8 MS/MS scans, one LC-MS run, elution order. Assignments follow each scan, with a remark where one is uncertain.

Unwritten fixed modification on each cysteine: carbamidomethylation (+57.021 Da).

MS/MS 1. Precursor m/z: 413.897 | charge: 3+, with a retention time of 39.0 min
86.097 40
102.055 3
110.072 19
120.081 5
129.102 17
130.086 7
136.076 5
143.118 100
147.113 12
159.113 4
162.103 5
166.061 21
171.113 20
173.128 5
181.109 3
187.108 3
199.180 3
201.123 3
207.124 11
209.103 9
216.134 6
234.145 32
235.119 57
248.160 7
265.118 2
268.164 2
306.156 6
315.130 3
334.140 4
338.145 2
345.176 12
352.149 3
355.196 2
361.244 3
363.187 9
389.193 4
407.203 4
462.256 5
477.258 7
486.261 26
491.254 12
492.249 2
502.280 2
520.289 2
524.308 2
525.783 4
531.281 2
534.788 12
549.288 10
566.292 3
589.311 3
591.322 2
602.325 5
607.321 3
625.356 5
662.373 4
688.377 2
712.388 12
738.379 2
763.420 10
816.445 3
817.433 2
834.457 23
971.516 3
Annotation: none
What it could be: unassigned

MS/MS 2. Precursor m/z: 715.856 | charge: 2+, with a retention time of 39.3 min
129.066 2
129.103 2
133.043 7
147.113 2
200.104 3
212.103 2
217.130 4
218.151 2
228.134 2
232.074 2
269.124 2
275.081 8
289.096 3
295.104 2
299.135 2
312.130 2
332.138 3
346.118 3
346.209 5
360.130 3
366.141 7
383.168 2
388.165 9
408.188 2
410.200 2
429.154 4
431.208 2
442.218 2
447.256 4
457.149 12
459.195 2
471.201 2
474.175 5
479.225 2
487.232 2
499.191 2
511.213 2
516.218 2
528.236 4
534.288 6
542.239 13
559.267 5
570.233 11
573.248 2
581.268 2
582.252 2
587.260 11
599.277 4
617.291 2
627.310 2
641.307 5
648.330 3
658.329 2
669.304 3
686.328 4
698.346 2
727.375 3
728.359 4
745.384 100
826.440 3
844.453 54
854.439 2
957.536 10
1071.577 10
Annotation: 745.384 y(8), 844.453 y(9), 457.149 b(5)-NH3, 570.233 b(6)-NH3, 587.260 b(6), 1071.577 y(11), 957.536 y(10), 388.165 int(CNI), 275.081 int(CN), 133.043 imm. C(cam), 534.288 y(6), 559.267 a(6), 346.209 y(4), 474.175 b(5), 686.328 b(7), 447.256 y(5), 728.359 y(8)-NH3, 360.130 b(4), 727.375 y(8)-H2O, 648.330 y(7), 346.118 int(ACN), 669.304 b(7)-NH3, 200.104 b(3), 289.096 int(GAC), 332.138 a(4), 826.440 y(9)-H2O, 129.066 b(2), 232.074 int(AC), 129.103 y(1)-H2O, 228.134 int(NI), 218.151 y(2), 147.113 y(1), 299.135 int(PNS), 212.103 int(PN), 487.232 int(CNIV)
What it could be:
1) AGACNIVPNSTGAAK, probability 99%
Organism: Segatella baroniae
Order not fixed by the main ion series: A1-G2, G12-A13

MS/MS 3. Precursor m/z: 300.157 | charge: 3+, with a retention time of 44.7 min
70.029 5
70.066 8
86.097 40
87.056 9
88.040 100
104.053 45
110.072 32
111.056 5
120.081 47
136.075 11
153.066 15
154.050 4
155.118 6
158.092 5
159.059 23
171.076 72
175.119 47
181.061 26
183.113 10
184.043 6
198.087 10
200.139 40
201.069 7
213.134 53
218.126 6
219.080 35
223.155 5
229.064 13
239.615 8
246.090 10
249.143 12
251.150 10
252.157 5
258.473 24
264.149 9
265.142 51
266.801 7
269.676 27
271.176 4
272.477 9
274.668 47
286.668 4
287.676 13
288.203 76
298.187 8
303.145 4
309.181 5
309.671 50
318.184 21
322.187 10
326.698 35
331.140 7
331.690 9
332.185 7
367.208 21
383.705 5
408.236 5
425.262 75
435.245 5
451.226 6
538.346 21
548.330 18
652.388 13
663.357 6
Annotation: 88.040 a(1), 288.203 y(2), 425.262 y(3), 213.134 y(3) 2+, 175.119 y(1), 104.053 imm. M, 86.097 imm. L/I, 219.080 a(2), 326.698 y(5) 2+, 110.072 imm. H, 269.676 y(4) 2+, 538.346 y(4), 318.184 y(5)-NH3 2+, 652.388 y(5), 229.064 b(2)-H2O, 251.150 int(LH), 246.090 int(MN), 87.056 imm. N, 408.236 y(3)-NH3, 223.155 int(LH-CO), 383.705 y(6)-NH3 2+, 158.092 y(1)-NH3, 271.176 y(2)-NH3
What it could be:
1) DMNLHIR, probability 99%
Organism: Segatella baroniae
Order not fixed by the main ion series: D1-M2

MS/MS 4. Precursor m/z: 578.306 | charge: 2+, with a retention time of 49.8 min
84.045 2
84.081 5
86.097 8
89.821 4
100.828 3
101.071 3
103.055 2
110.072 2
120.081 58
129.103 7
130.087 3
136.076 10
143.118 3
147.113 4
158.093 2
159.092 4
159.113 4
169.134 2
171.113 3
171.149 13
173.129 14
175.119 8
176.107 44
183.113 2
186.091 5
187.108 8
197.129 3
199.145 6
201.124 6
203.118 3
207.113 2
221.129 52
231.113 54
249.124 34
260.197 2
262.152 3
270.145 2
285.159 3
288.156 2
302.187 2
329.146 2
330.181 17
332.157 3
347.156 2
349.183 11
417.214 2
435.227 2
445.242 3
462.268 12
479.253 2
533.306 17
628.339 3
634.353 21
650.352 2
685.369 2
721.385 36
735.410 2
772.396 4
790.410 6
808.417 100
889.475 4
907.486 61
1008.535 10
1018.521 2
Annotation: 808.417 y(8), 907.486 y(9), 120.081 imm. F, 231.113 b(2)-H2O, 221.129 a(2), 721.385 y(7), 249.124 b(2), 634.353 y(6), 533.306 y(5), 330.181 b(3)-H2O, 173.129 int(TV-CO), 462.268 y(4), 349.183 y(3), 1008.535 y(10), 86.097 imm. L/I, 175.119 y(1), 187.108 int(VS), 201.124 int(TV), 790.410 y(8)-H2O, 159.113 int(VS-CO), 889.475 y(9)-H2O, 332.157 y(3)-NH3, 262.152 y(2), 445.242 y(4)-NH3, 288.156 int(TVS), 417.214 b(4)-H2O, 347.156 int(SSTA), 183.113 int(TV-H2O), 158.093 y(1)-NH3, 270.145 int(TVS-H2O), 435.227 b(4)
What it could be:
1) FTVSSTALSSR, probability 99%
Organism: Segatella baroniae
Order not fixed by the main ion series: none

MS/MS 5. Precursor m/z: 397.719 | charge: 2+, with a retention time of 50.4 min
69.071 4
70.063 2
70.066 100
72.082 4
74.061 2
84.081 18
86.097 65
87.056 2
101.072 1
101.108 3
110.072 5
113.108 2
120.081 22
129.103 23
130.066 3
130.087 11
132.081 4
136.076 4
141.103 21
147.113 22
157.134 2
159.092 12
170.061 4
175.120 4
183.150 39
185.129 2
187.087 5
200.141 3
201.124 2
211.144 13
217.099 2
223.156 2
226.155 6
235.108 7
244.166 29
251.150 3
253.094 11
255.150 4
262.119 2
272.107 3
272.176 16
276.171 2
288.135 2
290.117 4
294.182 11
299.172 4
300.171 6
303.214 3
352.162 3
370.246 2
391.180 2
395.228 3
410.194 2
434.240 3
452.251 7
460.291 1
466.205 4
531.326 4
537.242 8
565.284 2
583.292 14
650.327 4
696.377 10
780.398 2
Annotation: none
What it could be: no peptide assigned

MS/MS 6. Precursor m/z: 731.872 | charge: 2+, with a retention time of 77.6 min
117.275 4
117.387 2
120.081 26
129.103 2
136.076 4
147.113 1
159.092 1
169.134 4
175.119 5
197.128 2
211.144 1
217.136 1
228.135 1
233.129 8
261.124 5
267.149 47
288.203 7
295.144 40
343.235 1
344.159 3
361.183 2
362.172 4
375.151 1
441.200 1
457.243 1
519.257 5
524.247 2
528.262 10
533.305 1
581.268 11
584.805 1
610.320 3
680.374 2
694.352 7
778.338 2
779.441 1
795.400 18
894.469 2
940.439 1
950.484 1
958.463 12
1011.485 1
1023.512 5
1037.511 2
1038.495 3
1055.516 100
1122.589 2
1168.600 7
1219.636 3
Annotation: 1055.516 y(9), 267.149 a(2), 295.144 b(2), 120.081 imm. F, 795.400 y(7), 958.463 y(8), 581.268 y(5), 528.262 y(9) 2+, 233.129 int(PY-CO), 694.352 y(6), 1168.600 y(10), 261.124 int(PY), 519.257 y(9)-H2O 2+, 175.119 y(1), 362.172 int(PYT), 136.076 imm. Y, 1038.495 y(9)-NH3, 344.159 y(3)-NH3, 1037.511 y(9)-H2O, 524.247 y(4), 361.183 y(3), 584.805 y(10) 2+, 211.144 int(IP)
What it could be:
1) FFIPYTLGYGER, probability 99%
Organism: Segatella baroniae
Order not fixed by the main ion series: G10-E11

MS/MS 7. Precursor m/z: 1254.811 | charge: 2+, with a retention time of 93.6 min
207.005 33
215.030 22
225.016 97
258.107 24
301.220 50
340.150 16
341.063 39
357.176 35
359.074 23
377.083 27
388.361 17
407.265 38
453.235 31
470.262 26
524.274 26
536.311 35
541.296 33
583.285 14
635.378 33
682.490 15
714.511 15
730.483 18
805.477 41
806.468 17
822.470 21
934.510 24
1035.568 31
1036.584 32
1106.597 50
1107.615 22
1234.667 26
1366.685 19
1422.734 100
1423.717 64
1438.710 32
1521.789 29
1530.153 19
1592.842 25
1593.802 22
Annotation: none
What it could be: unknown

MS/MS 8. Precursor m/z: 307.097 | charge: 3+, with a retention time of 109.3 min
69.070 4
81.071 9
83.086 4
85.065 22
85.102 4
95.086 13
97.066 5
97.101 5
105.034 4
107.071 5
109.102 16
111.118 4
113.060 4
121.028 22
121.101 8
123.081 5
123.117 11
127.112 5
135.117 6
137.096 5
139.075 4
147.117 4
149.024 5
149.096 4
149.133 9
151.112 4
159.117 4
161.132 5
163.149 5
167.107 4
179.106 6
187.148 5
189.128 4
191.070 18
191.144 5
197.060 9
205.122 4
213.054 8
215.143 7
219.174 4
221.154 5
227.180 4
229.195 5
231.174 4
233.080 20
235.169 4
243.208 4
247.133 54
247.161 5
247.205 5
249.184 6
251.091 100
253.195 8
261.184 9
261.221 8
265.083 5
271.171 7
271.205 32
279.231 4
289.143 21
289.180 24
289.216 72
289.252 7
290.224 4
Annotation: none
What it could be: unassigned

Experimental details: Sample: Segatella baroniae B14. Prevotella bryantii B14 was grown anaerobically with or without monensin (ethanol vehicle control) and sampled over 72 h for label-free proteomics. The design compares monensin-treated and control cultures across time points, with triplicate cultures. The enzyme used for digestion was trypsin. These are HCD spectra acquired on Q Exactive HF.